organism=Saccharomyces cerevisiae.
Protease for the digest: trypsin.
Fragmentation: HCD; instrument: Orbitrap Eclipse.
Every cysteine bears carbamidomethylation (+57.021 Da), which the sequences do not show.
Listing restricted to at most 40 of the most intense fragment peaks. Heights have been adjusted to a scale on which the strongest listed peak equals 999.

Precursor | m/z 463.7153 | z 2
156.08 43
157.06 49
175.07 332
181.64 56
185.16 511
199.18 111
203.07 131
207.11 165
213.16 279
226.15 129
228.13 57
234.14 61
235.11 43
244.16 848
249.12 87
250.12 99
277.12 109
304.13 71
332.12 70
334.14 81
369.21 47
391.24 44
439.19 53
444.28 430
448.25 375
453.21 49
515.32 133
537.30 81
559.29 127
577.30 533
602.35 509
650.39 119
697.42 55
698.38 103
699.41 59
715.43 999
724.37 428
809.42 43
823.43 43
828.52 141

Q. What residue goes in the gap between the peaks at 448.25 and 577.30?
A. The two peaks differ by 129.05; this matches glutamate (E), residue mass 129.04.

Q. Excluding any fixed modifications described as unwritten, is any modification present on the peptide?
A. None.

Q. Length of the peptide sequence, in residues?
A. It has 8 residues.

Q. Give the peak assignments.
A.
244.16	y2
448.25	y4
577.30	y5
724.37	y6
203.07	b2
226.15	y2-H2O
559.29	y5-H2O
332.12	b3-H2O
175.07	a2
334.14	int(FEG)

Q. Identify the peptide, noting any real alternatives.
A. DSFEGFPK (99%)